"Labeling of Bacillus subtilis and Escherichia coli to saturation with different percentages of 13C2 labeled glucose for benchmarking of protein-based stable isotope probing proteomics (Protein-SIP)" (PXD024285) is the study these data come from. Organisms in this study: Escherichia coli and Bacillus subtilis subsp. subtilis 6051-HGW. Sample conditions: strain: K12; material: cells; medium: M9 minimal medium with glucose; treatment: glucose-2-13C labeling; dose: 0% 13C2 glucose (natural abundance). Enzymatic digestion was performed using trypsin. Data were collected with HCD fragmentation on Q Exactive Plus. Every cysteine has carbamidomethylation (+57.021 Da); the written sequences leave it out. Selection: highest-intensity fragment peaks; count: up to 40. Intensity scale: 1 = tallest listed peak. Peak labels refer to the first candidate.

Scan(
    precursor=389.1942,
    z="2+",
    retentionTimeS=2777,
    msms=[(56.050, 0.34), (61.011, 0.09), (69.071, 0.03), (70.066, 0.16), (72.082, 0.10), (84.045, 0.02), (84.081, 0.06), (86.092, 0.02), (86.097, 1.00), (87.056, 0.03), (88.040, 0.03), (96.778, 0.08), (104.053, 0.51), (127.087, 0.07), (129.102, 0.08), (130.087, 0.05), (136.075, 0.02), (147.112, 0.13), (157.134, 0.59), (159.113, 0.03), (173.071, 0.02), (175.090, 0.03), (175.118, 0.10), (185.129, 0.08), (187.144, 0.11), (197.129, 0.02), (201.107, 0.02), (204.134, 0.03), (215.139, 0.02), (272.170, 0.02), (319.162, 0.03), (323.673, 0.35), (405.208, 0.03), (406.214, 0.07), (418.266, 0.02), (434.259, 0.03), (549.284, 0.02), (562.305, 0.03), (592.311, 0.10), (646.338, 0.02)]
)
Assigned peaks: 86.10 is imm. L/I | 104.05 is imm. M | 323.67 is y6²⁺ | 70.07 is imm. P | 147.11 is y1 | 129.10 is y1-H2O | 84.08 is imm. K-NH3 | 130.09 is y1-NH3 | 88.04 is imm. D | 434.26 is y4 | 549.28 is y5 | 646.34 is y6 | 201.11 is a2
Suggested sequence: MPDSSLK
P(correct): 95%
Molecular formula: C32H56N8O12S
Calculated monoisotopic mass: 776.3738 Da
Precursor mass error: +0.0 ppm
Explained intensity: 54%
Cleavages seen: 4 of 6
Species: Escherichia coli
Precursor neutral mass: 776.374 Da
Order not fixed by the main ion series: S4-L6